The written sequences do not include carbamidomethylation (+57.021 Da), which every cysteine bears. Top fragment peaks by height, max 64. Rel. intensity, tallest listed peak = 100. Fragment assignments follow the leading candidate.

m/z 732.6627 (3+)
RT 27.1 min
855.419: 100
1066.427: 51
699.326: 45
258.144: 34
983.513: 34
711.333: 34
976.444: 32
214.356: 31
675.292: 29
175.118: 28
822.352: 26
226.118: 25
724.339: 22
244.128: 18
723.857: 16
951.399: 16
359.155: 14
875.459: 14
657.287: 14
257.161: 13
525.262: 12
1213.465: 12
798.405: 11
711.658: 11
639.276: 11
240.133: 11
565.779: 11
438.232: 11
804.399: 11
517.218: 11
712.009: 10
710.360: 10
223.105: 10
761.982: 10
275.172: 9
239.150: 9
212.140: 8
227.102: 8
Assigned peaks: 275.17 -> y2 +QK; 438.23 -> y3 +Y; 525.26 -> y4 +S; 699.33 -> y6 +SS; 798.41 -> y7 +V; 855.42 -> y8 +G; 983.51 -> y9 +K; 565.78 -> y10 2+ +M[+15.9949]; 244.13 -> b2 +KD; 359.16 -> b3 +D; 517.22 -> b5 +SA; 675.29 -> b7 +GT; 822.35 -> b8 +F; 951.40 -> b9 +E; 1066.43 -> b10 +D; 1213.47 -> b11 +M[+15.9949]; 257.16 -> y2-H2O; 258.14 -> y2-NH3; 226.12 -> b2-H2O; 227.10 -> b2-NH3; 657.29 -> b7-H2O; 711.33 -> precursor-CH4SO 3+
Candidate: KDDSAGTFEDM[+15.9949]KGVSSSYQK [very strong]
PTMs: oxidation on M11 | Calculated monoisotopic mass: 2194.9688 Da | Error: -1.2 ppm | Source protein: SH3 domain-containing protein (DPMN_053026, A0A9D4CMY5) | Position in protein: 318-337 | Observed mass: 2194.966 Da | Residues the ladder does not order: K1-D2, S4-A5, G6-T7, Q19-K20

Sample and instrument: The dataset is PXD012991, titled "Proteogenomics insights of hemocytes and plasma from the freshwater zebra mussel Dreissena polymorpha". The sample originates from Dreissena polymorpha. The proteins were cleaved with trypsin. Measured on Q Exactive.